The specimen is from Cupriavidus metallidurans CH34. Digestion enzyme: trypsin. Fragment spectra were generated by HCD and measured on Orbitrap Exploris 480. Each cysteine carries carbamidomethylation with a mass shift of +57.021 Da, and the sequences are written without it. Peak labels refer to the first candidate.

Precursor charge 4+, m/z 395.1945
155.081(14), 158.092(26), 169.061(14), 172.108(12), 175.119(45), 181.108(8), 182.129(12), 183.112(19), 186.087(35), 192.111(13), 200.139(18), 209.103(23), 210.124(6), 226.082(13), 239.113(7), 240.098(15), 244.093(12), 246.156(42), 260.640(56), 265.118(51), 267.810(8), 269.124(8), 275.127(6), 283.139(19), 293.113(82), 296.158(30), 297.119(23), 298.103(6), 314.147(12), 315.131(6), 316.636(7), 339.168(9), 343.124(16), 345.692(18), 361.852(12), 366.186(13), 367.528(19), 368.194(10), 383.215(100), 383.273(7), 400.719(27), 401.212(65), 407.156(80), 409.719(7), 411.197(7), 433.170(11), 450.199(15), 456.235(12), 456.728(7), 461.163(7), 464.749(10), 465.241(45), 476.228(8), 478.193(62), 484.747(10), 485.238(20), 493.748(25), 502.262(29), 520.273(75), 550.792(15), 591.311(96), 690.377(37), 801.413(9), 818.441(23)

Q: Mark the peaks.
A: y1 +R (175.119), y2 +A (246.156), y3 +H (383.215), y3^2 (192.111), y4 +H (520.273), y4^2 (260.640), y5 +A (591.311), y5^2 (296.158), y6 +V (690.377), y6^2 (345.692), y7 +Q (818.441), y7^2 (409.719), y9^2 +GQ (502.262), y10^2 +P (550.792), y10^3 (367.528), b2 +YE (293.113), b3 +N (407.156), b4 +A (478.193), y1-NH3 (158.092), y3-NH3 (366.186), y7-NH3 (801.413), y7-NH3^2 (401.212), y8-NH3^2 (465.241), y9-NH3^2 (493.748), b4-NH3 (461.163), a2 (265.118), a4 (450.199), internal PG (155.081), internal AH-CO (181.108), internal NA (186.087), internal AH (209.103), internal EN-H2O (226.082), internal EN (244.093), internal HH (275.127), internal NAP (283.139), internal ENA-H2O (297.119), internal GQQ (314.147), internal ENA (315.131), internal PGQQ (411.197)

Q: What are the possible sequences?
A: YENAPGQQVAHHAR
Probability: 0.99

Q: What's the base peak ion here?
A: The ion y3 gives the peak at m/z 383.215; it corresponds to the last 3 residues (HAR), charge 1+.

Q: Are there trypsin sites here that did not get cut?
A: Zero missed sites.

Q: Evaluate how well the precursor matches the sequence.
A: The theoretical value, m/z 395.1946, yields a relative error of -0.4 ppm.

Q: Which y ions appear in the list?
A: y1, y2, y3, y4, y5, y6, y7, y9 and y10.